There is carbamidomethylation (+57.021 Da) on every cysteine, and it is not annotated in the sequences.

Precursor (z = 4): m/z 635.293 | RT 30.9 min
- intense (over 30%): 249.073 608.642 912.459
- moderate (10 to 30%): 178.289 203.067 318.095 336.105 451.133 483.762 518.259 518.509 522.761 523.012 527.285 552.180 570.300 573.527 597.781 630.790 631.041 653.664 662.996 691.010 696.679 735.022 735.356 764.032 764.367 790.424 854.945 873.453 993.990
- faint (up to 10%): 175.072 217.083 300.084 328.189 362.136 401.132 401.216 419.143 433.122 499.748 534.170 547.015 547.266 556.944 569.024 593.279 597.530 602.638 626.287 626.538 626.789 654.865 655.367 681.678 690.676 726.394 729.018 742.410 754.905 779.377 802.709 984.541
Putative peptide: RFHTLSGGKPQVE[Methyl]GAEDYTDSDD (90%)
Modifications: methylation on E13; Monoisotopic mass: 2537.1306 Da; Share of listed intensity explained: 66%; Bonds covered: 12 of 22; Observed mass: 2537.143 Da; Residues whose order the peaks leave open: R1-L5, S6-K9, P10-V12
Assigned peaks: internal DS-CO = 175.072, internal DS = 203.067, internal TD = 217.083, y2 = 249.073, y3-H2O = 318.095, b5^2+ = 328.189, y3 = 336.105, internal TDSD = 419.143, y4-H2O = 433.122, y4 = 451.133, b15^3+ = 527.285, y5-H2O = 534.170, y5 = 552.180, b16^3+ = 570.300, b17^3+ = 608.642, parent-H2O^4+ = 630.790, parent-NH3^4+ = 631.041, b12^2+ = 654.865, b5 = 655.367, b18^3+ = 662.996, b19^3+ = 696.679, b13^2+ = 726.394, b20^3+ = 735.022, b20^3+ M+1 = 735.356, b14^2+ = 754.905, b21^3+ = 764.032, b21^3+ M+1 = 764.367, b15^2+ = 790.424, b16^2+ = 854.945, b17^2+ = 912.459, b9 = 984.541, b18^2+ = 993.990

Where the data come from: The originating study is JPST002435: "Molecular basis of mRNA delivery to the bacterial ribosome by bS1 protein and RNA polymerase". The origin of the sample is Escherichia coli. Sample conditions: fraction: peptide SEC fraction 8. The sample was digested using trypsin. The fragmentation method was HCD, and the measurements were made on Orbitrap Fusion Lumos.